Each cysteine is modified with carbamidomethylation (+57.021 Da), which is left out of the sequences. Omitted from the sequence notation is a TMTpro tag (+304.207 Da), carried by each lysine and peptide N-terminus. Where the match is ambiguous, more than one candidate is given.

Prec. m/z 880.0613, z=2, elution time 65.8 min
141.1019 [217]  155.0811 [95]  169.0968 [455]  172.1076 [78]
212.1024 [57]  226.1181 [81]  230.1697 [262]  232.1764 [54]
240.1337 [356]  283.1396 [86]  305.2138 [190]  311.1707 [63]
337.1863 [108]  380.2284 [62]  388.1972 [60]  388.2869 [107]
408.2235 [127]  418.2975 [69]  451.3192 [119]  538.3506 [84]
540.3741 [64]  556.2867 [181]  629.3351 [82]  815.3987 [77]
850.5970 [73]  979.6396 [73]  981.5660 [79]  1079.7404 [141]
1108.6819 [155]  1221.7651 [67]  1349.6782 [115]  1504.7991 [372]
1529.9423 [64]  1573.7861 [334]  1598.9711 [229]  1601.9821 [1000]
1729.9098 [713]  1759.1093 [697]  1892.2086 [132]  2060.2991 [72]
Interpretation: LKEEISK
Confidence in the match: 0.85
Formula: C61[13C]21H142N12[15N]6O22
Theoretical neutral mass: 1758.1073 Da
Share of listed intensity explained: 20%
Marked peaks: y1+ = 451.3192, y2+ = 538.3506, b1+ = 418.2975, b2+ = 850.5970, b3+ = 979.6396, b4+ = 1108.6819, b5+ = 1221.7651, precursor+ = 1759.1093, whole tag = 305.2138

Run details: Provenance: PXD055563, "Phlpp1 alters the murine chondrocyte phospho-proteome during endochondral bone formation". The sample was sourced from Mus musculus. Sample details: material: chondrocytes; extract: total protein (unenriched); fraction: 11. The digest was prepared with trypsin. Which instrument? Orbitrap Fusion Lumos.